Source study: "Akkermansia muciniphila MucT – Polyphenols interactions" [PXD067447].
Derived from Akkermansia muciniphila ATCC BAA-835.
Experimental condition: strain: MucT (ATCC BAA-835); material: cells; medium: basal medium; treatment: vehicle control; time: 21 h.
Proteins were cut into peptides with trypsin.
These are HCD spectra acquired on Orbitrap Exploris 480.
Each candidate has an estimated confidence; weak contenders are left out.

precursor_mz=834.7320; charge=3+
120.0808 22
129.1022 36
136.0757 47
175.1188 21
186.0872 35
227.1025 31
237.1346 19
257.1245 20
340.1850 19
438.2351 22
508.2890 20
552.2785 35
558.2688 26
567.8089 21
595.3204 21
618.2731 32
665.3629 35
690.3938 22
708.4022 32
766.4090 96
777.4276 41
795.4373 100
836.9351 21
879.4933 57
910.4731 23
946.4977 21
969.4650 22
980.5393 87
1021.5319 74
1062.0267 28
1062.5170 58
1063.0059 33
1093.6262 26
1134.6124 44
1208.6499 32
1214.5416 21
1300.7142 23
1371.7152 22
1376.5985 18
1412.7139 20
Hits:
1. NAAPGIMSLTGIYDEGSFQMLMR | 60%
Neutral mass: 2501.174 Da
Fragment ions: 120.0808: imm F, 136.0757: imm Y, 175.1188: y1, 186.0872: b2, 257.1245: b3, 969.4650: y8, 1376.5985: y11